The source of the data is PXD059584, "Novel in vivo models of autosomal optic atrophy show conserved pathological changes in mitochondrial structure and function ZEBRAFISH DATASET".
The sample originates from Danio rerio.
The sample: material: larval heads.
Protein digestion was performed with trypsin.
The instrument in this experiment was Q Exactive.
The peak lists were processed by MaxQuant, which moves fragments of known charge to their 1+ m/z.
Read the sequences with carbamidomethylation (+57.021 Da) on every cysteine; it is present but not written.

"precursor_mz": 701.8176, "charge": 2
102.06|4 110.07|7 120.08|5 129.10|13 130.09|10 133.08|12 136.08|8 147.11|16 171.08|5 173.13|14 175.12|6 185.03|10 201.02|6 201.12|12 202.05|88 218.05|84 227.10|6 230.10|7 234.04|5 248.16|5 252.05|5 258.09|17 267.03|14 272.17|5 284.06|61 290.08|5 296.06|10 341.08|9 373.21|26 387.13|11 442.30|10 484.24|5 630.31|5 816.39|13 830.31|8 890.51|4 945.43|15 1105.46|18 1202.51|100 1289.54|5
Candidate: ISPCEWEQPEK (confidence 99%)
Mods: only the fixed ones
Precursor error: -2.0 ppm
Share of listed intensity explained: 41%
Cleavages seen: 8 of 10
Source protein: Glutamate receptor (si:ch211-251b21.1, B8JLR6)
Protein's organism: Danio rerio
Residues whose order the peaks leave open: E7-Q8, P9-E10
Fragment assignments:
- 102.06: Imm-E
- 129.10: y1-H2O
- 130.09: y1-NH3
- 147.11: y1
- 173.13: a2
- 201.12: b2
- 373.21: y3
- 387.13: int(PCE)
- 484.24: y4-NH3
- 630.31: y5
- 816.39: y6
- 830.31: int(PCEWEQ)
- 945.43: y7
- 1105.46: y8
- 1202.51: y9
- 1289.54: y10